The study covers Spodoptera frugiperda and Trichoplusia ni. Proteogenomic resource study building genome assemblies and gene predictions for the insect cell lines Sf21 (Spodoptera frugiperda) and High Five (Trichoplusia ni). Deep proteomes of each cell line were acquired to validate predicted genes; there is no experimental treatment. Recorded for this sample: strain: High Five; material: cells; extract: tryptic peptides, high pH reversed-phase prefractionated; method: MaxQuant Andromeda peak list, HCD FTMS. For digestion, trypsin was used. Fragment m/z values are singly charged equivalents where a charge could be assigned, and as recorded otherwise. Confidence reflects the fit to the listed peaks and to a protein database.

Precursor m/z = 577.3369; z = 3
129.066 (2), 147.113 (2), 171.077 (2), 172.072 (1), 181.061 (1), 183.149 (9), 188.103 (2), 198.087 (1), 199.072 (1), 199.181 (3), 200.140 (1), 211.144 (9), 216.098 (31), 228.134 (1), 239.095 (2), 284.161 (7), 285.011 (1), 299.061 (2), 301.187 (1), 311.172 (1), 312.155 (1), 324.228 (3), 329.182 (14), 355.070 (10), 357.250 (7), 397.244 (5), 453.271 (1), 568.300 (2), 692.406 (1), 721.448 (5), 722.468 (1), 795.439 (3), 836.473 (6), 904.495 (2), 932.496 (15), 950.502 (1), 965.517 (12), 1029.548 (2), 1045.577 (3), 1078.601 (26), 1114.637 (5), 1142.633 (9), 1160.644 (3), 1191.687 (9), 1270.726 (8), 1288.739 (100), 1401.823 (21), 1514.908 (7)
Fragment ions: 147.113: y1 +K, 357.250: y3 +PL, 721.448: y6 +ARH, 836.473: y7 +D, 965.517: y8 +E, 1078.601: y9 +I, 1191.687: y10 +I, 1288.739: y11 +P, 1401.823: y12 +I, 1514.908: y13 +I, 216.098: b2 +TN, 329.182: b3 +I, 1270.726: y11-H2O, 692.406: y12-H2O^2+, 198.087: b2-H2O, 199.072: b2-NH3, 311.172: b3-H2O, 312.155: b3-NH3, 188.103: a2, 301.187: a3, 183.149: IP-CO internal, 200.140: NI-CO internal, 211.144: IP internal, 228.134: NI internal, 324.228: IIP internal, 453.271: PIIE internal, 568.300: PIIED internal
Match: TNIIPIIEDARHPLK (prob. 0.99)
Modified residues: none
Monoisotopic mass: 1728.9887 Da
Intensity explained: 78%
Bonds covered: 10 of 14
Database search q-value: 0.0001
Order taken from the database: T1-N2, A10-H12, P13-L14